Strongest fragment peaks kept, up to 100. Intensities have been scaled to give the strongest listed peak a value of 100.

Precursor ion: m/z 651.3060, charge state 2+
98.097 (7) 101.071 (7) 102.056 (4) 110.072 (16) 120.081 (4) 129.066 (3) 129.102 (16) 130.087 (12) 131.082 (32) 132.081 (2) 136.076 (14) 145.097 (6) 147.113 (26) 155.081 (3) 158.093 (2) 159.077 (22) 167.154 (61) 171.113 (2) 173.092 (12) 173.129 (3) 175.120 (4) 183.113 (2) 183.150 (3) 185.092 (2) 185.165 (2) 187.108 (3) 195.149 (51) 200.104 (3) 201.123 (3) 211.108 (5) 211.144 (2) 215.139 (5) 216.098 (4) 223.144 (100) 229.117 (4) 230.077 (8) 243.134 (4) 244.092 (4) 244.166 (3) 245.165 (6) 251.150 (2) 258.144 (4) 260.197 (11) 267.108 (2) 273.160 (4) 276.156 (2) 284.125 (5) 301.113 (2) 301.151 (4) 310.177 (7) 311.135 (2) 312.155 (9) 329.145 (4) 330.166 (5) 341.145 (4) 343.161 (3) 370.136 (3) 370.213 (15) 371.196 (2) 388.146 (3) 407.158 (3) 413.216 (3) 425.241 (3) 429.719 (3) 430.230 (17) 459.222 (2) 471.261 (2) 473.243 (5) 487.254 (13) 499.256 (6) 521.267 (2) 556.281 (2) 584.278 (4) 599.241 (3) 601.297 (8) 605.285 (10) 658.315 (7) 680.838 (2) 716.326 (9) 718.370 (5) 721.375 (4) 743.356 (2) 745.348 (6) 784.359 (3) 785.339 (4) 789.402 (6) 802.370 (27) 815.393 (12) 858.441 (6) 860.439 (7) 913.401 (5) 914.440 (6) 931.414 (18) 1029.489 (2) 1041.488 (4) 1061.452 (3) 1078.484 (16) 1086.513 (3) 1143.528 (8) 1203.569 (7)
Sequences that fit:
1. SAGGDVVDQYYK 0.99
PTMs: none; Elemental formula: C57H84N14O21; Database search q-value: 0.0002; Protein match: peptidylprolyl isomerase (fkb-4, Q23338); Residues: 49-60; Neutral mass: 1300.597 Da; Order taken from the database: S1-A2
Fragment matches: immonium Q at 101.07, y1-18 at 129.10, y1-17 at 130.09, a2 at 131.08, immonium Y at 136.08, y1 at 147.11, b2 at 159.08, b3 at 216.10, int. GGD at 230.08, int. AGGD at 301.11, y2 at 310.18, int. GGDV at 329.15, int. VDQ at 343.16, b5-18 at 370.14, b5 at 388.15, int. DQY at 407.16, y3 at 473.24, y4-17 at 584.28, y4 at 601.30, y5 at 716.33, y6 at 815.39, y8 at 1029.49, y9 at 1086.51, y10 at 1143.53

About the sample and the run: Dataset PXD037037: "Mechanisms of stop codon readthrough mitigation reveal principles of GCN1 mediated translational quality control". Organisms in this study: Caenorhabditis elegans and Homo sapiens. The digestion used trypsin. The mass spectrometer used was Q Exactive HF, with HCD as the fragmentation method.